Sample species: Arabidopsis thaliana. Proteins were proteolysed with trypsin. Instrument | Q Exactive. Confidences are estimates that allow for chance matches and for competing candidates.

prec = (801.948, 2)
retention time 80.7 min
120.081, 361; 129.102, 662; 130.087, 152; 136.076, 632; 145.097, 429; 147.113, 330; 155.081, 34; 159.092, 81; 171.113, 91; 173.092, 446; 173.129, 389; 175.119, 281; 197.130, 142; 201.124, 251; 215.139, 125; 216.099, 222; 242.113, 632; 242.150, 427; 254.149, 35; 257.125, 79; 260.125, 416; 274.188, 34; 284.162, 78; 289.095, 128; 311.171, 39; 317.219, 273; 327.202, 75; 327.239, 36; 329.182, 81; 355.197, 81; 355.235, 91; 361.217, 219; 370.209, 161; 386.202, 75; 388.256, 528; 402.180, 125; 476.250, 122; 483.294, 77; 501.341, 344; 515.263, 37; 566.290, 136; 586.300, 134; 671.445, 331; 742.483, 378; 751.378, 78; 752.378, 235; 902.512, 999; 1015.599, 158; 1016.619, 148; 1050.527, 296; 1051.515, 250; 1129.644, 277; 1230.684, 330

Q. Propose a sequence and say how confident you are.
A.
#1 TASLTNIC(cam)AGLLAGLK [0.99]

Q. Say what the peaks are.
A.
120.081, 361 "?"; 129.102, 662 "y1-H2O"; 130.087, 152 "y1-NH3"; 136.076, 632 "?"; 145.097, 429 "a2"; 147.113, 330 "y1"; 155.081, 34 "b2-H2O"; 159.092, 81 "?"; 171.113, 91 "int GL"; 173.092, 446 "b2"; 173.129, 389 "int SL-CO"; 175.119, 281 "?"; 197.130, 142 "int LT-H2O"; 201.124, 251 "int SL"; 215.139, 125 "int LT"; 216.099, 222 "int TN"; 242.113, 632 "b3-H2O"; 242.150, 427 "int AGL"; 254.149, 35 "?"; 257.125, 79 "?"; 260.125, 416 "b3"; 274.188, 34 "?"; 284.162, 78 "?"; 289.095, 128 "int C(cam)AG"; 311.171, 39 "int LTN-H2O"; 317.219, 273 "y3"; 327.202, 75 "?"; 327.239, 36 "?"; 329.182, 81 "int LTN"; 355.197, 81 "b4-H2O"; 355.235, 91 "int AGLL"; 361.217, 219 "?"; 370.209, 161 "?"; 386.202, 75 "?"; 388.256, 528 "y4"; 402.180, 125 "int IC(cam)AG"; 476.250, 122 "?"; 483.294, 77 "?"; 501.341, 344 "y5"; 515.263, 37 "?"; 566.290, 136 "?"; 586.300, 134 "?"; 671.445, 331 "y7"; 742.483, 378 "y8"; 751.378, 78 "?"; 752.378, 235 "?"; 902.512, 999 "y9"; 1015.599, 158 "y10"; 1016.619, 148 "?"; 1050.527, 296 "?"; 1051.515, 250 "?"; 1129.644, 277 "y11"; 1230.684, 330 "y12"